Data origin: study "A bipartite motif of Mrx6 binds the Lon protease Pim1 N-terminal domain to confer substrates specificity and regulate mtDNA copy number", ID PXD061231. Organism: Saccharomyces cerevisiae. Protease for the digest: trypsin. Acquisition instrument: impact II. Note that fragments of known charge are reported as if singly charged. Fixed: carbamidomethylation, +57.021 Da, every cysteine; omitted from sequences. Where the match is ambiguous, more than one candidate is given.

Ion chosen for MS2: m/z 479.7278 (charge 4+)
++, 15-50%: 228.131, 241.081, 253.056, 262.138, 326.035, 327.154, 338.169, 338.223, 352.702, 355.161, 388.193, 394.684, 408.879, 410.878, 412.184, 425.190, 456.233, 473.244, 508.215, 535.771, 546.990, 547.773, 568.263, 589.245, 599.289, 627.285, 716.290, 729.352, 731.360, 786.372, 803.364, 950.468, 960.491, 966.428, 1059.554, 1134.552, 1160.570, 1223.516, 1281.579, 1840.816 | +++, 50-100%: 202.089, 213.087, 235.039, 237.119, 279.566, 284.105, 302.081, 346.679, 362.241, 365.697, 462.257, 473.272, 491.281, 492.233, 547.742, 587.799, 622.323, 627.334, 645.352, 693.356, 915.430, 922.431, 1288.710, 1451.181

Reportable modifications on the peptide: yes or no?
Negative.

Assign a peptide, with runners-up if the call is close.
CQDKGLTYQEAMESKK
Reliability: 0.99

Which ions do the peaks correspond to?
362.241 y3 | 491.281 y4 | 622.323 y5 | 693.356 y6 | 950.468 y8 | 589.245 b5 | 803.364 b7 | 966.428 b8 | 547.742 b9^2 | 1223.516 b10 | 473.272 y4-H2O

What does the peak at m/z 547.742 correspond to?
The ion at m/z 547.742 is b9^2, corresponding to the first 9 residues (CQDKGLTYQ), charge 2+.